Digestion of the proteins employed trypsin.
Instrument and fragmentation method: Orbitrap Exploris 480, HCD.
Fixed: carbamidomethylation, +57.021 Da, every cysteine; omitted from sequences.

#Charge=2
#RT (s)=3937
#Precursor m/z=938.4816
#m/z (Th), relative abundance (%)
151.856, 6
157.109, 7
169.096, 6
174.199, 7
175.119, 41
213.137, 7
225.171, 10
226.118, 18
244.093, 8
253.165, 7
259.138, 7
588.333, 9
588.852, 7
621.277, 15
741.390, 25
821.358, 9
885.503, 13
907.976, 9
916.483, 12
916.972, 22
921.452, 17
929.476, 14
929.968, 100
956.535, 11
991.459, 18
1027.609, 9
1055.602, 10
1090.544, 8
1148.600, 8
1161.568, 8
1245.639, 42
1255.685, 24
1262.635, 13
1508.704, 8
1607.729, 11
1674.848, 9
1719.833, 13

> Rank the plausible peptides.
RIVNMTAVAVAECNATR (99%)

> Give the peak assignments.
157.109	y1-H2O
175.119	y1
253.165	b2-NH3
259.138	y2-NH3
621.277	y5
821.358	y7
885.503	b8
929.476	p-H2O^2
929.968	p-NH3^2
956.535	b9
991.459	y9
1027.609	a10
1055.602	b10
1090.544	y10
1161.568	y11
1255.685	b12
1719.833	y16

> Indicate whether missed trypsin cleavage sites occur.
1 found, after R1.

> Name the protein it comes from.
NADP-dependent fused malic enzyme oxidoreductase phosphotransacetylase (maeB, Q1LQ12), residues 757 to 773.